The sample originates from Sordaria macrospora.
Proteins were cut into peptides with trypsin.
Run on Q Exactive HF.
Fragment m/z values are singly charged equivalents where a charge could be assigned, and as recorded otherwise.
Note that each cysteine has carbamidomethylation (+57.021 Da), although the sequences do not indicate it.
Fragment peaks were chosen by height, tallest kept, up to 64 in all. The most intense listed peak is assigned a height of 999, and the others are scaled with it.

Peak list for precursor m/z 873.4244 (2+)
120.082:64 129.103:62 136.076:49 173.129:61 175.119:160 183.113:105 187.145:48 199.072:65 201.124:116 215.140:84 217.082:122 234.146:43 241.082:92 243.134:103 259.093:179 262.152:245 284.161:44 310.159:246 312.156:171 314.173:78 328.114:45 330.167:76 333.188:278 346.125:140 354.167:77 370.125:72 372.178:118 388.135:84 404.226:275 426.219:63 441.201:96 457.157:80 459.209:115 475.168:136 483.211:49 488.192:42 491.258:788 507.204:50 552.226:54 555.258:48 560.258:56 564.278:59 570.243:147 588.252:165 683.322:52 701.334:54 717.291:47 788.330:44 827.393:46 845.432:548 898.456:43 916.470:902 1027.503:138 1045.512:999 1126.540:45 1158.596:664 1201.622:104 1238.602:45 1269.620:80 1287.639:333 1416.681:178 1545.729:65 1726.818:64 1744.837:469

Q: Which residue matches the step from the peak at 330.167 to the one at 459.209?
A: The interval measures 129.042 and matches glutamate (E), residue mass 129.043.

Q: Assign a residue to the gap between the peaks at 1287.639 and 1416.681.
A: Measured gap 129.042 versus residue mass 129.043: a match to glutamate (E).

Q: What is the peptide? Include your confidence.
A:
* LSEEELEAK[Biotin]SAASR, high, 90%

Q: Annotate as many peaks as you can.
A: y8 at 1045.512 | y7 at 916.470 | y5 at 491.258 | y9 at 1158.596 | y6 at 845.432 | y10 at 1287.639 | y3 at 333.188 | y4 at 404.226 | y2 at 262.152 | int(EE) at 259.093 | y11 at 1416.681 | b3-H2O at 312.156 | b5 at 588.252 | y1 at 175.119 | b5-H2O at 570.243 | int(SEE) at 346.125 | y8-H2O at 1027.503 | int(SEEE) at 475.168 | int(SE) at 217.082 | int(EEL) at 372.178 | b2 at 201.124 | b4 at 459.209 | b2-H2O at 183.113 | int(EL) at 243.134 | b4-H2O at 441.201 | int(EE-H2O) at 241.082 | int(EL-CO) at 215.140 | int(EEE) at 388.135 | y10-H2O at 1269.620 | int(LEA) at 314.173 | int(EEL-H2O) at 354.167 | b3 at 330.167 | int(EEE-H2O) at 370.125 | int(SE-H2O) at 199.072 | y12 at 1545.729 | int(AK[Biotin]) at 426.219 | a2 at 173.129 | a5 at 560.258 | b6 at 701.334 | b6-H2O at 683.322 | int(EAK[Biotin]) at 555.258 | int(SEE-H2O) at 328.114 | y7-H2O at 898.456

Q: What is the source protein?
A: Glutathione S-transferase (SMACR_04477, A0A8S9A1Q6), residues 229 to 242.

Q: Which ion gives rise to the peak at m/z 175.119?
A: mz=175.119; ion=y1; description=the last residue (R), charge 1+